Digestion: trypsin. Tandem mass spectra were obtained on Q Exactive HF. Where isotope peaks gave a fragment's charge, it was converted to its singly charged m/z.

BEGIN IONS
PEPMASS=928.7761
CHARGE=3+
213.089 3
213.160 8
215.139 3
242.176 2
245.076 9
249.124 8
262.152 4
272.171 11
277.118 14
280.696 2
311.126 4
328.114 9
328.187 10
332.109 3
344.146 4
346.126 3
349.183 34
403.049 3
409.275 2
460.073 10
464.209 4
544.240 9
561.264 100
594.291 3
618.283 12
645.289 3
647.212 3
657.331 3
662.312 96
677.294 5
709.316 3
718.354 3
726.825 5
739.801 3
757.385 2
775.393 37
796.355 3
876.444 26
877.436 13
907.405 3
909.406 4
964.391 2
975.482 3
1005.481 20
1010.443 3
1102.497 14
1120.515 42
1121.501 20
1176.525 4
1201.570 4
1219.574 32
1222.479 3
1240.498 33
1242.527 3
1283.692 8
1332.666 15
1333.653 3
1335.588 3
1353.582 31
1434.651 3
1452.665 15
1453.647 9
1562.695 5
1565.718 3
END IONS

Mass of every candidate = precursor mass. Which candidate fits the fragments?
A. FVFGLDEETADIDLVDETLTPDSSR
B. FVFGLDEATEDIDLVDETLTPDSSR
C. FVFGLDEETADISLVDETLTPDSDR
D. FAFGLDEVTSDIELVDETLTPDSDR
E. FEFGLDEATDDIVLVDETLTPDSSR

The answer is FEFGLDEATDDIVLVDETLTPDSSR, option E.

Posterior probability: 0.99
Peak assignments: [(213.089, "int. PD"), (213.160, "int. IV"), (215.139, "int. TL"), (245.076, "int. DE"), (249.124, "a2"), (262.152, "y2"), (277.118, "b2"), (328.114, "int. DET-18"), (328.187, "int. DIV"), (332.109, "int. TDD"), (344.146, "int. DDI"), (346.126, "int. DET"), (349.183, "y3"), (464.209, "y4"), (544.240, "y5-17"), (561.264, "y5"), (594.291, "b5"), (645.289, "y6-17"), (662.312, "y6"), (709.316, "b6"), (757.385, "y7-18"), (775.393, "y7"), (876.444, "y8"), (909.406, "b8"), (1005.481, "y9"), (1010.443, "b9"), (1102.497, "y10-18"), (1120.515, "y10"), (1201.570, "y11-18"), (1219.574, "y11"), (1222.479, "b11-18"), (1240.498, "b11"), (1332.666, "y12"), (1335.588, "b12-18"), (1353.582, "b12"), (1434.651, "b13-18"), (1452.665, "b13"), (1565.718, "b14")]